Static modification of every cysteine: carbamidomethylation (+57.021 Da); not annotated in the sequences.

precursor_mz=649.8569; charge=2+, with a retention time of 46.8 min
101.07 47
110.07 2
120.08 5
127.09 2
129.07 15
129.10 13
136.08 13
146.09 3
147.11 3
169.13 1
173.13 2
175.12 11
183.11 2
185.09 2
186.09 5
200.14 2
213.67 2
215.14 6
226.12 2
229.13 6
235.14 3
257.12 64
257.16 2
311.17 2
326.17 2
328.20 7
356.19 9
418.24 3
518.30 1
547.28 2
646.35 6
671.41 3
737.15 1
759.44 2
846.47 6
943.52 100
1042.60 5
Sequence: AGQVPSIVEAATR (0.99)
Modified residues: none
Chemical formula: C55H95N17O19
Theoretical neutral mass: 1297.6990 Da
Order taken from the database: A1-G2, A10-T12
Labelled peaks: 943.52 (y9), 257.12 (b3), 101.07 (a2), 129.07 (b2), 175.12 (y1), 356.19 (b4), 328.20 (a4), 846.47 (y8), 229.13 (a3), 646.35 (y6), 186.09 (int(GQ)), 1042.60 (y10), 418.24 (y4), 759.44 (y7), 547.28 (y5), 185.09 (int(PS))

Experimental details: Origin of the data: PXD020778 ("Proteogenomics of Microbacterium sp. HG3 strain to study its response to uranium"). Organism of origin: Microbacterium sp. Proteins were digested with trypsin. The experiment used Q Exactive HF as its mass spectrometer.